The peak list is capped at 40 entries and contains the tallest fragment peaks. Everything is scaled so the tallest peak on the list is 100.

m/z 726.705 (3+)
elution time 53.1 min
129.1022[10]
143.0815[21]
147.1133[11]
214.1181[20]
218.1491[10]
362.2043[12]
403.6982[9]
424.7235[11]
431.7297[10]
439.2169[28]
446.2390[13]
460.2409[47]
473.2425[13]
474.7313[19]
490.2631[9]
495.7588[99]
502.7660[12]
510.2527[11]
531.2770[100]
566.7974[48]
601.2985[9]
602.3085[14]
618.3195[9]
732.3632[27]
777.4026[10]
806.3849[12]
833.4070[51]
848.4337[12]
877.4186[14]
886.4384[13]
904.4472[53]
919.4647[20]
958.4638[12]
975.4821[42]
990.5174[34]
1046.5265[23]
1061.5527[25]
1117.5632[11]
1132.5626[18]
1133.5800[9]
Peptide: LAQQH(+57.02)AAAAAAAAAATNQQGSAK
Certainty: 0.30
Also possible: (+57.02)-LAQQHAAAAAAAAAATNQQGSAK - 0.25
These differ only in where the modification sits.
Fragment ions under the best match:
129.10,y1-H2O
143.08,internal AA
147.11,y1
214.12,internal AAA
218.15,y2
362.20,y4
424.72,b8 2+
460.24,b9 2+
473.24,y5-NH3
490.26,y5
495.76,b10 2+
531.28,b11 2+
566.80,b12 2+
601.30,y6-NH3
602.31,b13 2+
618.32,y6
732.36,y7
777.40,b7
833.41,y8
848.43,b8
886.44,y9-H2O
904.45,y9
919.46,b9
958.46,y10-NH3
975.48,y10
990.52,b10
1046.53,y11
1061.55,b11
1117.56,y12

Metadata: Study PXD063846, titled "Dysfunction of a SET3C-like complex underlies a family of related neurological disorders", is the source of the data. The origin of the sample is Mus musculus. Proteins were cut into peptides with trypsin. Fragmentation technique: HCD.